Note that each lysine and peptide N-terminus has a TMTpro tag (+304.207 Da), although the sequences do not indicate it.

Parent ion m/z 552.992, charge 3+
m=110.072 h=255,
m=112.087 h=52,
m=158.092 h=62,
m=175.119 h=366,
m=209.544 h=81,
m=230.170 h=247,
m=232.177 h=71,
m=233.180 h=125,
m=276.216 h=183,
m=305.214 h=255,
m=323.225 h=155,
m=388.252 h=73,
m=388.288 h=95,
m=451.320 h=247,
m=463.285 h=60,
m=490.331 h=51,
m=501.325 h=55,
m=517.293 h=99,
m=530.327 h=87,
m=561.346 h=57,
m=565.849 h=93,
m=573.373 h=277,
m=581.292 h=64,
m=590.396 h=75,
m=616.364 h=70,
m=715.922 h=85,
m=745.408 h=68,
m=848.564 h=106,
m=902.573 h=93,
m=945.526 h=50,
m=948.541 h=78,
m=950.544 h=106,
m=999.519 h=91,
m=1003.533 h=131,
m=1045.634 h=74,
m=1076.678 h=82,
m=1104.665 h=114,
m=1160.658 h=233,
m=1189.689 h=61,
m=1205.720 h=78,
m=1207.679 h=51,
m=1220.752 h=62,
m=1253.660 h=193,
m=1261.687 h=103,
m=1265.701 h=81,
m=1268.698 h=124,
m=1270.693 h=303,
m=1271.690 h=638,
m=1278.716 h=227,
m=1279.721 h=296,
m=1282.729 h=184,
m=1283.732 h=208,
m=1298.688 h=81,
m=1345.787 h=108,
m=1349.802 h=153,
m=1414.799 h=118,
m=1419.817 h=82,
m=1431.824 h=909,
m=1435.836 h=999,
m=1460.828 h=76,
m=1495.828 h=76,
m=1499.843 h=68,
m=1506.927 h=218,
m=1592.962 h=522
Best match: M(ox)EVEQLRK
Confidence: 90%
Modifications: oxidation on M1
Chemical formula: C59[13C]14H127N15[15N]4O21S
Calculated monoisotopic mass: 1655.9526 Da
From protein: Guanine nucleotide-binding protein G(I)/G(S)/G(O) subunit gamma-11 (GNG11, P61952)
Residues: 17-24
Protein's organism: Homo sapiens
Order not fixed by the main ion series: V3-E4, Q5-R7
Annotation:
ion	m/z
Imm-R-NH3	112.087
whole tag	305.214
y1	451.320
b2-CH4SO	517.293
y6-NH3++	530.327
b2	581.292
y2-NH3	590.396
b3-CH4SO	616.364
b4-CH4SO	745.408
y4	848.564
y6	1076.678
y7	1205.720

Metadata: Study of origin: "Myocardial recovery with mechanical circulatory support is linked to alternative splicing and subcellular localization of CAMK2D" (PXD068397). Species sampled: Homo sapiens. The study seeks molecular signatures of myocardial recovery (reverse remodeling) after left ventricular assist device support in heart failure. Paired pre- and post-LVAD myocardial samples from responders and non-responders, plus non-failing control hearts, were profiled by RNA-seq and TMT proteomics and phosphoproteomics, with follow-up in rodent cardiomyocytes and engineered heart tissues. The peptides come from proteins digested with trypsin. MS instrument: Q Exactive HF-X. Charge deconvolution was applied to those fragments whose charge was readable.